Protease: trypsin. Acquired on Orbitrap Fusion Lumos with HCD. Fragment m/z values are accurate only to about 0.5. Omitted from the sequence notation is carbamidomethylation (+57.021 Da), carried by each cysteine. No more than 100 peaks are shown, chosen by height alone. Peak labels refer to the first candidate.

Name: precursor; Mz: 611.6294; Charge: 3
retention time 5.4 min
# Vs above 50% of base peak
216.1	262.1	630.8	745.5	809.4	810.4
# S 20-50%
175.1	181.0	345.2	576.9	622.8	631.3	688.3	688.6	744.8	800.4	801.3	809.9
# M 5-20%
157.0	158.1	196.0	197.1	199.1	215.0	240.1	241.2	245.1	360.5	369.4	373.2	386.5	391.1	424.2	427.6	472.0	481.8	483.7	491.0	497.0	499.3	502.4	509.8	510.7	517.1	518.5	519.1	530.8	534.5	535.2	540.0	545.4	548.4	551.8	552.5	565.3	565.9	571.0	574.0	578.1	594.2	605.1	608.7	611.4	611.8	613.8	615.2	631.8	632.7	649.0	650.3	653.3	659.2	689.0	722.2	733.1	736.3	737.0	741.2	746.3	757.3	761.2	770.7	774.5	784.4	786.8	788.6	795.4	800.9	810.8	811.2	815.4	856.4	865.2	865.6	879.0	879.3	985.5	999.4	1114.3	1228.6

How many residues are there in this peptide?
15 amino acid residues.

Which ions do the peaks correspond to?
[(157.0, "y1-H2O"), (158.1, "y1-NH3"), (175.1, "y1"), (196.0, "y3^2"), (199.1, "b2-NH3"), (216.1, "b2"), (245.1, "y2-NH3"), (262.1, "y2"), (345.2, "b3"), (373.2, "y3-H2O"), (391.1, "y3"), (481.8, "b12^3"), (497.0, "y12^3"), (509.8, "y8^2"), (540.0, "y13^3"), (574.0, "y9^2"), (630.8, "y10^2"), (659.2, "a6"), (688.3, "y11^2"), (722.2, "b12^2"), (744.8, "y12^2"), (809.4, "y13^2"), (815.4, "b7")]

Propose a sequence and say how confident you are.
1. SQELDNKNVREEESR (99%)